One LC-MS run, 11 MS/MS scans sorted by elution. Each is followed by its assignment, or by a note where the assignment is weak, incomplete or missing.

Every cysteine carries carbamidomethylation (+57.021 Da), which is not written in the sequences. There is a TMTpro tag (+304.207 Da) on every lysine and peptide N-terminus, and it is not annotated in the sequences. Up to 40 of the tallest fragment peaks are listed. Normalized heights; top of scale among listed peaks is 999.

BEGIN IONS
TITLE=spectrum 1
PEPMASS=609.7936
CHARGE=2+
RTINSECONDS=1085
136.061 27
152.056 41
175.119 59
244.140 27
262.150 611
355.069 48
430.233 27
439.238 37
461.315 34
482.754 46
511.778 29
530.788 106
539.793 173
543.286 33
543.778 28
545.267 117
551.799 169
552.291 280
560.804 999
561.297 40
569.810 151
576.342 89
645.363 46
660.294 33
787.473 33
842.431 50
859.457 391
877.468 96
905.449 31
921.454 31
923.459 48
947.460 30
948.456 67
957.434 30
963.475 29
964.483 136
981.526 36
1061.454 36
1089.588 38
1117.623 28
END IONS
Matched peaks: y(1) = 175.12, y(2) = 262.15, b(1) = 461.32, b(2) = 576.34, b(5) = 957.43, y(2)-H2O = 244.14, y(5)-H3PO4 = 545.27, y(6)-H3PO4 = 660.29, b(3)-H3PO4 = 645.36, b(5)-H3PO4 = 859.46, b(5)-H3PO4^2 = 430.23, precursor-H3PO4^2 = 560.80
Leading candidate: RDS[Phospho]VDSR
Confidence: confident, 99%
Mods: phosphorylation on S3 | Calculated monoisotopic mass: 1217.5726 Da | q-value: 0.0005 | Neutral mass: 1217.573 Da

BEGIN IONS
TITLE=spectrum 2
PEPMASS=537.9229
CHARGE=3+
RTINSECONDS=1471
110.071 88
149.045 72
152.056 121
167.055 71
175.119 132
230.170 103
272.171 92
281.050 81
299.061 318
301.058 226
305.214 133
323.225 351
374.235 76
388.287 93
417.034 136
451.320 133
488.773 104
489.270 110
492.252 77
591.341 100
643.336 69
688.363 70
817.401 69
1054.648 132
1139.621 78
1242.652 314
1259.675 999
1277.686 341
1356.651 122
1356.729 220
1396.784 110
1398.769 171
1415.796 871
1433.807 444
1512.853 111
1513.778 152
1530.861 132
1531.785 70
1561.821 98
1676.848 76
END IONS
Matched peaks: y(1) = 451.32, immonium H = 110.07, intact tag = 305.21
Leading candidate: RDS[Phospho]S[Phospho]NHK
Confidence: tentative, 50%
Neutral mass: 1610.747 Da

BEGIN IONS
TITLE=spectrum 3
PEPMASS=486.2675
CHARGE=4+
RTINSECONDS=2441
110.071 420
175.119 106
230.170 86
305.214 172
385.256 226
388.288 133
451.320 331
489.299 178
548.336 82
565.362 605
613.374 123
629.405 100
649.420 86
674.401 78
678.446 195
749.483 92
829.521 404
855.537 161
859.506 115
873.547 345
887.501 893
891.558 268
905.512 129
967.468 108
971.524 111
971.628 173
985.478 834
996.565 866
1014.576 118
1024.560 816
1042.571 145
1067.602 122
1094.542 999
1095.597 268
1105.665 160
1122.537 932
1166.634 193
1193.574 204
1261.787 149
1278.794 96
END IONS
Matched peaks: y(1) = 451.32, y(2) = 565.36, y(3) = 678.45, y(4) = 749.48, b(7) = 985.48, b(8) = 1122.54, b(9) = 1193.57, y(2)-NH3 = 548.34, b(3)-H2O = 629.41, b(7)-H3PO4 = 887.50, b(7)-H2O = 967.47, b(8)-H3PO4 = 1024.56, b(9)-H3PO4 = 1095.60, b(10)-H3PO4 = 1166.63, a(8) = 1094.54, precursor^2 = 971.52, immonium H = 110.07, intact tag = 305.21
Leading candidate: RVSGS[Phospho]GGHAAINK
Confidence: tentative, 55%
Alternative assignments: RVS[Phospho]GSGGHAAINK (tentative, 45%)
Neutral mass: 1941.041 Da

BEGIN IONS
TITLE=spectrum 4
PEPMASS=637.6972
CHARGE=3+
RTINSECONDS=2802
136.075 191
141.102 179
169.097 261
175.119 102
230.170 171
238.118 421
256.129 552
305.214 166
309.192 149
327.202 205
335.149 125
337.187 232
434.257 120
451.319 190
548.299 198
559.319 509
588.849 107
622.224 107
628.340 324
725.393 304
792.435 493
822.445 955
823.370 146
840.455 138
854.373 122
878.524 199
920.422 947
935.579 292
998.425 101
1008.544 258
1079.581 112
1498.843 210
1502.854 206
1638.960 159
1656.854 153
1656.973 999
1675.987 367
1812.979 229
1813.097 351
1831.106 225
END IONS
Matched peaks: y(1) = 451.32, y(5) = 878.52, b(1) = 434.26, b(3)-H3PO4 = 935.58, intact tag = 305.21
Leading candidate: EKS[Phospho]PTTQK
Confidence: fairly confident, 85%
Mods: phosphorylation on S3 | Calculated monoisotopic mass: 1910.0696 Da | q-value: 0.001 | Neutral mass: 1910.070 Da

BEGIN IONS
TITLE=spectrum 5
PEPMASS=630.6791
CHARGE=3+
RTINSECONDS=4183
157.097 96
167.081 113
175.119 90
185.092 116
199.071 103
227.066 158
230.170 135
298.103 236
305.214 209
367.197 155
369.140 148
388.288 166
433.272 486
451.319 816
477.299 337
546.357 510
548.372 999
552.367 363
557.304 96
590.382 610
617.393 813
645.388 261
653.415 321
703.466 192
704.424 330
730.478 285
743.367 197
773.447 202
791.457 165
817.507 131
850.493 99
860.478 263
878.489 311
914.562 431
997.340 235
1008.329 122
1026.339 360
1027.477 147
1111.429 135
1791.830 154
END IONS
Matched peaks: y(1) = 451.32, y(2) = 548.37, b(1) = 433.27, b(2) = 546.36, b(3) = 617.39, b(4) = 704.42, b(5) = 791.46, b(6) = 878.49, y(4)-H3PO4 = 730.48, y(5)-H3PO4 = 817.51, y(6)-H3PO4 = 914.56, b(5)-H2O = 773.45, b(6)-H2O = 860.48, a(6) = 850.49, internal SP-CO = 157.10, internal SP-H2O = 167.08, internal SP = 185.09, intact tag = 305.21
Leading candidate: QIASSSPSLS[Phospho]PK
Confidence: confident, 98%
Mods: phosphorylation on S10 | Calculated monoisotopic mass: 1889.0156 Da | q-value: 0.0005 | Neutral mass: 1889.015 Da

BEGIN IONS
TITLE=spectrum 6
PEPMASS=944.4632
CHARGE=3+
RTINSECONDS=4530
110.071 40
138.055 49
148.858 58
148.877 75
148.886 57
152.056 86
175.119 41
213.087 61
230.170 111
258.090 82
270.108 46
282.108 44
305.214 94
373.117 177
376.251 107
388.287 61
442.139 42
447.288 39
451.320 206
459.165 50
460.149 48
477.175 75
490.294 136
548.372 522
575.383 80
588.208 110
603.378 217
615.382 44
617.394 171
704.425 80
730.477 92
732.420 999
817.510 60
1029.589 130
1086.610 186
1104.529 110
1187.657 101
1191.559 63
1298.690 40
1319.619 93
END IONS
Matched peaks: y(1) = 451.32, y(2) = 548.37, b(1) = 376.25, b(2) = 490.29, b(3) = 603.38, b(4) = 732.42, b(7) = 1104.53, b(8) = 1191.56, b(9) = 1319.62, y(3)-H3PO4 = 617.39, y(4)-H3PO4 = 730.48, y(5)-H3PO4 = 817.51, y(7)-H3PO4 = 1029.59, y(8)-H3PO4 = 1086.61, y(9)-H3PO4 = 1187.66, a(3) = 575.38, a(4) = 704.43, internal PD = 213.09, internal PC = 258.09, internal GPD = 270.11, internal PCD = 373.12, internal PCDS = 460.15, internal PCDSQ = 588.21, intact tag = 305.21
Leading candidate: ANIEPCDSQVQTGPDSLS[Phospho]PK
Confidence: confident, 99%
Mods: phosphorylation on S18 | Calculated monoisotopic mass: 2830.3705 Da | Neutral mass: 2830.368 Da

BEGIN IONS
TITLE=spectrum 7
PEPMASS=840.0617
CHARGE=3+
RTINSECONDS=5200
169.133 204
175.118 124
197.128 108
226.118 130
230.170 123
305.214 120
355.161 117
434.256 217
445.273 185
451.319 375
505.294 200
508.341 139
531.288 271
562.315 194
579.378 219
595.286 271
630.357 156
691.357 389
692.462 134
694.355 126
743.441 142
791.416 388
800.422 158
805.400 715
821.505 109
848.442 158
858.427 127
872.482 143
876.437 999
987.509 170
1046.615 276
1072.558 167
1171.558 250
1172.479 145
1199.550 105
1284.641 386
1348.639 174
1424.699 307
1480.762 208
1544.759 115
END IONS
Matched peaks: y(1) = 175.12, y(5) = 595.29, y(6) = 694.36, b(1) = 434.26, b(2) = 505.29, b(3) = 562.32, b(4) = 691.36, b(5) = 805.40, b(6) = 876.44, b(8) = 1072.56, y(5)-CH4SO = 531.29, y(6)-CH4SO = 630.36, y(7)-CH4SO = 743.44, y(8)-CH4SO = 872.48, y(9)-CH4SO = 987.51, y(12)-H3PO4 = 1348.64, y(14)-H3PO4 = 1544.76, b(6)-H2O = 858.43, a(6) = 848.44, internal PV-CO = 169.13, internal PV = 197.13, intact tag = 305.21
Leading candidate: EAGENAPVLS[Phospho]DDELVSM[Oxidation]SVR
Confidence: confident, 98%
Mods: phosphorylation on S10 and oxidation on M17 | Calculated monoisotopic mass: 2517.1631 Da | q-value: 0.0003 | Neutral mass: 2517.163 Da

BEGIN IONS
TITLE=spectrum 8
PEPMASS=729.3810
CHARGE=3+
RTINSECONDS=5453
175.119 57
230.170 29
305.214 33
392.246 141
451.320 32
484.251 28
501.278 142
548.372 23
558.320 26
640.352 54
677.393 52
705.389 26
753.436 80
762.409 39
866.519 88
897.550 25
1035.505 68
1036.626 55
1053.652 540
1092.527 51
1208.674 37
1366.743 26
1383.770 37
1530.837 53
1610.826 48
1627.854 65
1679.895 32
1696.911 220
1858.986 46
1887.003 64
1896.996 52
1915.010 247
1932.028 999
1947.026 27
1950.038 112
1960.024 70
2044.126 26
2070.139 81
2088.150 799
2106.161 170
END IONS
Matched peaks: y(1) = 175.12, y(4) = 501.28, y(9) = 1053.65, y(13) = 1383.77, y(14) = 1530.84, b(1) = 392.25, y(4)-NH3 = 484.25, y(5)-NH3 = 640.35, y(6)-NH3 = 753.44, y(7)-NH3 = 866.52, y(9)-NH3 = 1036.63, y(11)-NH3 = 1208.67, y(13)-NH3 = 1366.74, y(16)-H3PO4 = 1696.91, b(3)-H3PO4 = 558.32, b(4)-H3PO4 = 705.39, b(5)-H3PO4 = 762.41, b(8)-H3PO4 = 1035.51, b(9)-H3PO4 = 1092.53, intact tag = 305.21
Leading candidate: SPS[Phospho]FGTGDGLLLRPQTR
Confidence: fairly confident, 95%
Mods: phosphorylation on S3 | Calculated monoisotopic mass: 2185.1217 Da | Neutral mass: 2185.121 Da

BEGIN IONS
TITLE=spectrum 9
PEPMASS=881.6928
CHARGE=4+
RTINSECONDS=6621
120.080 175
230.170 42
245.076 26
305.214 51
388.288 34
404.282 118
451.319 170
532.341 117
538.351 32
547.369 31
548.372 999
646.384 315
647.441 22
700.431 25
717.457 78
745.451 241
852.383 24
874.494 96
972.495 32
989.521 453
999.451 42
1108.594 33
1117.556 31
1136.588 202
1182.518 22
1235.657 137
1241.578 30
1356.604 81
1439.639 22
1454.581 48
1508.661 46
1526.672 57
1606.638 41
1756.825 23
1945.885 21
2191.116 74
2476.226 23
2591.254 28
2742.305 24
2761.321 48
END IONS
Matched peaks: y(1) = 451.32, y(2) = 548.37, y(3) = 647.44, b(1) = 404.28, b(2) = 532.34, b(3) = 646.38, b(4) = 745.45, b(5) = 874.49, b(6) = 989.52, b(7) = 1136.59, b(8) = 1235.66, y(17)-H3PO4 = 2191.12, b(6)-NH3 = 972.50, b(17)-H3PO4^2 = 1117.56, b(19)-H3PO4 = 2476.23, b(20)-H3PO4 = 2591.25, a(4) = 717.46, a(7) = 1108.59, internal ED = 245.08, immonium F = 120.08, intact tag = 305.21
Leading candidate: VQNVEDFVPEDGLDRS[Phospho]FLEDTSVPK
Confidence: fairly confident, 95%
Mods: phosphorylation on S16 | Calculated monoisotopic mass: 3522.7417 Da | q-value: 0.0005 | Neutral mass: 3522.742 Da

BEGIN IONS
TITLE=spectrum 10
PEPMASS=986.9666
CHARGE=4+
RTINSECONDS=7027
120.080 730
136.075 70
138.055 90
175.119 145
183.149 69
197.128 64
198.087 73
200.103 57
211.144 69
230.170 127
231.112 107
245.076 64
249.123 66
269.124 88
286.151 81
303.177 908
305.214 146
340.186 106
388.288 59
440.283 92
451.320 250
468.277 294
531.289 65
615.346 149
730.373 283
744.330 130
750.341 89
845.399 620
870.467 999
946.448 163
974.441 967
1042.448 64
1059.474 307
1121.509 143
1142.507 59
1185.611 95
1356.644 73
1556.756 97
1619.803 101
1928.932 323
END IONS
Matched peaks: y(1) = 175.12, y(2) = 303.18, y(4) = 531.29, y(7) = 870.47, y(10) = 1185.61, y(13) = 1619.80, y(16) = 1928.93, b(1) = 468.28, b(2) = 615.35, b(3) = 730.37, b(4) = 845.40, b(5) = 974.44, b(6) = 1121.51, y(2)-NH3 = 286.15, a(1) = 440.28, a(5) = 946.45, internal PL-CO = 183.15, internal AQ = 200.10, internal PL = 211.14, internal FT-H2O = 231.11, internal DE = 245.08, internal FT = 249.12, internal PLE = 340.19, internal PPDRYD = 744.33, immonium F = 120.08, immonium Y = 136.08, intact tag = 305.21
Leading candidate: YFDDEFTAQSITIT[Phospho]PPDRYDSLDPLELDQR
Confidence: tentative, 45%
Alternative assignments: YFDDEFTAQS[Phospho]ITITPPDRYDSLDPLELDQR (doubtful, 20%); YFDDEFT[Phospho]AQSITITPPDRYDSLDPLELDQR (doubtful, 10%); YFDDEFTAQSIT[Phospho]ITPPDRYDSLDPLELDQR (doubtful, 10%)
Neutral mass: 3943.837 Da

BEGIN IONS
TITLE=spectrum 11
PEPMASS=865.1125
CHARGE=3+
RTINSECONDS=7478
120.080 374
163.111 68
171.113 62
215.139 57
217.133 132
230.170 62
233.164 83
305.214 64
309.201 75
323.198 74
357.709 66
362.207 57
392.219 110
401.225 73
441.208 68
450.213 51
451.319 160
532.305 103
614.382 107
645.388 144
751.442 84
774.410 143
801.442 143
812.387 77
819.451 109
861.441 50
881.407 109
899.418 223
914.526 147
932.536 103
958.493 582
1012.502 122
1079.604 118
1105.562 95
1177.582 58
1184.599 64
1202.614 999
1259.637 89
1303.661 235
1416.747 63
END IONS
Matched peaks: y(7) = 774.41, y(8) = 861.44, y(9) = 958.49, y(10) = 1105.56, y(11) = 1202.61, y(12) = 1303.66, y(13) = 1416.75, b(8) = 1177.58, y(11)-H2O = 1184.60, b(3)-H3PO4 = 532.31, b(4)-H3PO4 = 645.39, b(5)-H2O = 812.39, b(6)-H3PO4 = 819.45, b(6)-H2O = 899.42, b(7)-H3PO4 = 932.54, b(7)-H2O = 1012.50, b(8)-H3PO4 = 1079.60, internal IT = 215.14, internal FIT = 362.21, immonium F = 120.08, intact tag = 305.21
Leading candidate: SAS[Phospho]LSSLFITPFPSPNSSLTR
Confidence: tentative, 60%
Alternative assignments: S[Phospho]ASLSSLFITPFPSPNSSLTR (doubtful, 35%)
Neutral mass: 2592.316 Da

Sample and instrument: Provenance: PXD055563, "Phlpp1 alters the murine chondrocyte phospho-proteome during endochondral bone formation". Sample species: Mus musculus. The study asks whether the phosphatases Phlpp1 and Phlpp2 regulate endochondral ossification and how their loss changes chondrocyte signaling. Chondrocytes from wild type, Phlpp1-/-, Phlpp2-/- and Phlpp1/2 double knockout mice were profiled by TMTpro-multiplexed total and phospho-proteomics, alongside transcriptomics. Experimental condition: material: chondrocytes; extract: phosphopeptide enriched (Fe-NTA); fraction: 02. The protease here was trypsin. For these measurements the instrument was Orbitrap Fusion Lumos.